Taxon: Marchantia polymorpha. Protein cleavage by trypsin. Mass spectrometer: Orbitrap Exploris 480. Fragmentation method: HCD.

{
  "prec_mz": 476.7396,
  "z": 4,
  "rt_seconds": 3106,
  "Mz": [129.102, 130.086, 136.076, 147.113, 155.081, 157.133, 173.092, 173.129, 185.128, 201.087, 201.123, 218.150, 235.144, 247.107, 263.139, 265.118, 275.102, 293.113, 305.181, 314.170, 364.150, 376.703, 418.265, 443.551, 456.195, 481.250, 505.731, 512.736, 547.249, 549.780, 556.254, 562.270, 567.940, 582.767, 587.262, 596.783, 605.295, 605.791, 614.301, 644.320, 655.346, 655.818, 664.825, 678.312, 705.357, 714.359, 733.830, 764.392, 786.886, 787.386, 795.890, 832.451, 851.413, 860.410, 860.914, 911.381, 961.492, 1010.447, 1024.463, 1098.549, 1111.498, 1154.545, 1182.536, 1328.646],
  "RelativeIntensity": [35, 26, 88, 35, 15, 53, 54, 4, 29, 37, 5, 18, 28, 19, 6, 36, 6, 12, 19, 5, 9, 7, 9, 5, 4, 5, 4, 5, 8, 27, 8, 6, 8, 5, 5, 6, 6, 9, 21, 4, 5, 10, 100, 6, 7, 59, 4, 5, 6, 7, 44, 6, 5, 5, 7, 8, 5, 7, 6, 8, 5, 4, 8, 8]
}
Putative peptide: LAEYVTEHEREELSAK 99%
Modified residues: none
Formula: C82H130N22O30
Matched intensity: 84%
Cleavages seen: 12 of 15
Source protein: Uncharacterized protein (AXG93_209s1180, A0A176VHK3)
Position in protein: 638-653
Taxon: Marchantia polymorpha
Order not fixed by the main ion series: L1-A2, R10-E12
What each peak is:
| m/z | ion |
|---|---|
| 664.825 | y11++ |
| 136.076 | Y immonium |
| 714.359 | y12++ |
| 173.092 | internal-AE-CO |
| 157.133 | a2 |
| 795.890 | y13++ |
| 201.087 | internal-AE |
| 265.118 | internal-EY-CO |
| 129.102 | y1-H2O |
| 147.113 | y1 |
| 185.128 | b2 |
| 235.144 | internal-YV-CO |
| 549.780 | y9++ |
| 130.086 | y1-NH3 |
| 614.301 | y10++ |
| 305.181 | y3 |
| 218.150 | y2 |
| 293.113 | internal-EY |
| 655.818 | y11-H2O++ |
| 418.265 | y4 |
| 364.150 | internal-AEY |
| 605.791 | b10-H2O++ |
| 1098.549 | y9 |
| 1328.646 | y11 |
| 787.386 | y13-H2O++ 13C |
| 705.357 | y12-H2O++ |
| 860.914 | y14++ 13C |
| 263.139 | internal-YV |
| 832.451 | y7 |
| 605.295 | y10-H2O++ |
| 786.886 | y13-H2O++ |
| 275.102 | internal-EY-H2O |
| 851.413 | y14-H2O++ |
| 860.410 | y14++ |
| 443.551 | y11+++ |
| 201.123 | y2-NH3 |
| 481.250 | y8++ |
| 314.170 | b3 |
| 961.492 | y8 |